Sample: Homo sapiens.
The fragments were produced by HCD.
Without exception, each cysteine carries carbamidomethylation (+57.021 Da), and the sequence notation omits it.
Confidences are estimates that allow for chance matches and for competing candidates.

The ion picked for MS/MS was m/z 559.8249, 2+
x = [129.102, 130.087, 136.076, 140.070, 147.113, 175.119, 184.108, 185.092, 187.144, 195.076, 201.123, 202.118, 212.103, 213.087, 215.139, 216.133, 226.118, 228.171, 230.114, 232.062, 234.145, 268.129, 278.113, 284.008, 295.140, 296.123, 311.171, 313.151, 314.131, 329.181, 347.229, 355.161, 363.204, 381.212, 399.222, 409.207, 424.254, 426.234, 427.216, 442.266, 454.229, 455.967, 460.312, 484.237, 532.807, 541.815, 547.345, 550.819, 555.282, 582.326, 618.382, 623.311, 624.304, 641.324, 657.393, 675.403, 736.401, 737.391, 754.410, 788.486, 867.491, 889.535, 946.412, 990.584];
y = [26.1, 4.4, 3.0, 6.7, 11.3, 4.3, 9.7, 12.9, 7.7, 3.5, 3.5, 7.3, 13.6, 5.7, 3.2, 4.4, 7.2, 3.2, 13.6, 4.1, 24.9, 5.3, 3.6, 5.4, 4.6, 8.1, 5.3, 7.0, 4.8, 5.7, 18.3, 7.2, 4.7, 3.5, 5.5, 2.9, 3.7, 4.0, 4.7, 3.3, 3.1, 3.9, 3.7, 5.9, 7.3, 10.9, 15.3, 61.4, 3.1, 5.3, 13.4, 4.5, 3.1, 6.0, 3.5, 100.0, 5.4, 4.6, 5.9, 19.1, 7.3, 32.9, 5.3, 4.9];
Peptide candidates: {"QTTLGASILSK": 0.99}
Modified residues: none
Theoretical neutral mass: 1117.6343 Da
Bonds covered: 10 of 10
Protein's organism: Homo sapiens
Ions assigned: y_1 147.113; y_2 234.145; y_3 347.229; y_4 460.312; y_5 547.345; y_6 618.382; y_7 675.403; y_8 788.486; y_9 889.535; y_10 990.584; b_2 230.114; y_1-18 129.102; y_1-17 130.087; y_2-18 216.133; y_7-18 657.393; b_2-18 212.103; b_2-17 213.087; b_3-18 313.151; b_3-17 314.131; b_4-18 426.234; b_4-17 427.216; b_5-17 484.237; b_6-17 555.282; b_7-18 641.324; b_8-18 754.410; b_9-18 867.491; a_2 202.118; prec-18^2+ 550.819; int TL-28 187.144; int SI 201.123; int TL 215.139; int LGAS 329.181